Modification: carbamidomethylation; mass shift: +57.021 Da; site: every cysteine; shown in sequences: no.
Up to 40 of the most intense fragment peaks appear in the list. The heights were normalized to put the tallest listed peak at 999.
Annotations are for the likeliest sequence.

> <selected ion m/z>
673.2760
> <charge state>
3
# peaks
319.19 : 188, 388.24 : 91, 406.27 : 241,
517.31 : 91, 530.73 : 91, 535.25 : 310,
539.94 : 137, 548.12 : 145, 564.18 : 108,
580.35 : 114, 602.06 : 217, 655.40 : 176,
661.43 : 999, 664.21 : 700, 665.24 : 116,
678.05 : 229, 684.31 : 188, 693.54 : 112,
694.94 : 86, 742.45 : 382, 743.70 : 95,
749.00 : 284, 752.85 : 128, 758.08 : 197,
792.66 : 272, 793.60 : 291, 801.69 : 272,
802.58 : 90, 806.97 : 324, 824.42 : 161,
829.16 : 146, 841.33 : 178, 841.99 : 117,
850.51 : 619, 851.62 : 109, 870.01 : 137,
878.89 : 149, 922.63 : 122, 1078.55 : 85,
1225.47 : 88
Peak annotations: 319.19 is y3 +GSR; 406.27 is y4 +S; 535.25 is y5 +E; 664.21 is y6 +E; 824.42 is b8; 1078.55 is b10 +S[Phospho]S; 539.94 is b10^2; 1225.47 is b11 +F; 678.05 is b12^2 +E; 742.45 is b13^2 +E; 806.97 is b14^2 +E; 850.51 is b15^2 +S; 878.89 is b16^2 +G; 922.63 is b17^2 +S; 517.31 is y5-H2O; 752.85 is y13-H3PO4^2; 530.73 is b10-H2O^2; 564.18 is b11-H3PO4^2; 693.54 is b13-H3PO4^2; 758.08 is b14-H3PO4^2; 841.33 is b15-H2O^2; 870.01 is b16-H2O^2; 388.24 is y4-H2O or a5; 801.69 is y13^2 or b15-H3PO4^2; 665.24 is y6 M+1
Call: GSTAVLS[Phospho]KS[Phospho]SFEEESGSR (confidence 50%) / GSTAVLS[Phospho]KSS[Phospho]FEEESGSR (confidence 30%) / GSTAVLSKS[Phospho]S[Phospho]FEEESGSR (confidence 15%)
These differ only in where the modification sits.
Precursor neutral mass: 2016.806 Da

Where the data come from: Sample conditions: organism: Chlamydomonas reinhardtii; material: cells; genotype: wild type; medium: photoautotrophic, nitrogen-deficient, air with 5% CO2. Protein digestion was performed with trypsin. The measurements were made on LTQ Orbitrap. Expect fragment mass errors of up to 0.5 m/z.